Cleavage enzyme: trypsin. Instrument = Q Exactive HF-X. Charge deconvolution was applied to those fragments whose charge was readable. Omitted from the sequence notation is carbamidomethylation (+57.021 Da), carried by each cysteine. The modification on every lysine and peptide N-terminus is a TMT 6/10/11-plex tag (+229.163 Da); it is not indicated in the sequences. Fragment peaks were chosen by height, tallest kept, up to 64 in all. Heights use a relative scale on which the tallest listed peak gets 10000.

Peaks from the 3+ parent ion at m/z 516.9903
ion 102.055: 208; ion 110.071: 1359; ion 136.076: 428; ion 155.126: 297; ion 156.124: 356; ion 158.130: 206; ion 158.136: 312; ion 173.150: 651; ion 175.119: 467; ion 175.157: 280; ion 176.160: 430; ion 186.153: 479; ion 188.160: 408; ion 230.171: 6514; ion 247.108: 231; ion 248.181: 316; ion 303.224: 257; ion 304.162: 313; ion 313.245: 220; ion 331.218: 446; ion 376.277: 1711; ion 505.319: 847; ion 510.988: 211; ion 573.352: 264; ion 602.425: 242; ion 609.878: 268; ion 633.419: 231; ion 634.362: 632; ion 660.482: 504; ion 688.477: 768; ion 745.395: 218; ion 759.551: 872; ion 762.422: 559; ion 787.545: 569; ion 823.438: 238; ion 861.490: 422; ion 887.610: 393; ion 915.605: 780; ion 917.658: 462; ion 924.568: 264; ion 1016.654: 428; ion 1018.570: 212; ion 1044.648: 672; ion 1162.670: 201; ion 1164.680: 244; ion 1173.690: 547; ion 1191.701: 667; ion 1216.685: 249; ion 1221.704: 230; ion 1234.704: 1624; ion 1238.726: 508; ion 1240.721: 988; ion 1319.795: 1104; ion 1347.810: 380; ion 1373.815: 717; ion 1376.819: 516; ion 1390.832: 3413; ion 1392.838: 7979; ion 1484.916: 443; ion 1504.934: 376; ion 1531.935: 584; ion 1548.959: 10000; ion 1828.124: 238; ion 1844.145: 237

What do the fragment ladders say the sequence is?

The 3+ precursor ion, m/z 516.9903, has neutral mass 1547.949 Da.

y ladder, starting at 19.018 for water plus a proton, read from the C-terminus:
y1 376.277: +357.259 = K(+229.16)
y2 505.319: +129.042 = E
y3 634.362: +129.043 = E
y4 762.422: +128.060 = Q
y5 861.490: +99.068 = V
Spacing between the final y ion and MH+: 687.47 = a gap that may be K(+229.16) + T, after taking off the terminal +229.16 (this step gives no order)

b series read N-terminus first; origin at a proton (1.007):
b1 331.218: +330.211 = T with the terminal +229.16
b2 688.477: +357.259 = K(+229.16)
b3 787.545: +99.068 = V
b4 915.605: +128.060 = Q
b5 1044.648: +129.043 = E
b6 1173.690: +129.042 = E
Subtracting water and the last b ion from MH+: 357.26 = K(+229.16)

The peptide TKVQEEK is the match, with a theoretical mass of 1547.949 Da.

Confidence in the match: secure
Peak labels: 376.277 y1; 505.319 y2; 634.362 y3; 762.422 y4; 861.490 y5; 609.878 y6++; 331.218 b1; 688.477 b2; 787.545 b3; 915.605 b4; 1044.648 b5; 1173.690 b6; 745.395 y4-NH3; 303.224 a1; 660.482 a2; 759.551 a3; 887.610 a4; 1016.654 a5; 510.988 p-H2O+++; 1548.959 p; 102.055 imm. E; 230.171 intact tag